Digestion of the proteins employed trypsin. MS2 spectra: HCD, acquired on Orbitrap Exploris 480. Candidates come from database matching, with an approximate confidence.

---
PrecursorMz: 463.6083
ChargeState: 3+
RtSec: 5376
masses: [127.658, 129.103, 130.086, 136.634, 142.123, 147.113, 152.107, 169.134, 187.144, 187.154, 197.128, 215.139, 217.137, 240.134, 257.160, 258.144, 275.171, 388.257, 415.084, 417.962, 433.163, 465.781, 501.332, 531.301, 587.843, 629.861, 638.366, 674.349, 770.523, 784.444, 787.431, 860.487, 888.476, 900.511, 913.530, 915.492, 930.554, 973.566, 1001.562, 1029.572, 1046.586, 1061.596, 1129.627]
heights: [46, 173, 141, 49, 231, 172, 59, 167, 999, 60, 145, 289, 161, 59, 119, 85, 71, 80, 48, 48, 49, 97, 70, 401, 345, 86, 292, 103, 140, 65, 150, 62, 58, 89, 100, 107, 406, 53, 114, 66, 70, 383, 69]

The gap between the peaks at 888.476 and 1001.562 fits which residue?
Spacing 113.086 -> leucine or isoleucine (L/I), residue mass 113.084.

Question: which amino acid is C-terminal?
K, that is, lysine.

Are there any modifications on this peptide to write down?
Yes, the peptide carries carbamidomethylation on C5.

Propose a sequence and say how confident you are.
ITLMC[+57.0215]LRILQK
Confidence: 99%

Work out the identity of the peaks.
129.103 (y1-H2O+) | 130.086 (y1-NH3+) | 147.113 (y1+) | 187.144 (a2+) | 197.128 (b2-H2O+) | 215.139 (b2+) | 257.160 (y2-H2O+) | 258.144 (y2-NH3+) | 275.171 (y2+) | 388.257 (y3+) | 465.781 (y7++) | 531.301 (y8++) | 587.843 (y9++) | 638.366 (y10++) | 770.523 (y6+) | 860.487 (a7+) | 888.476 (b7+) | 913.530 (y7-NH3+) | 930.554 (y7+) | 973.566 (a8+) | 1001.562 (b8+) | 1061.596 (y8+)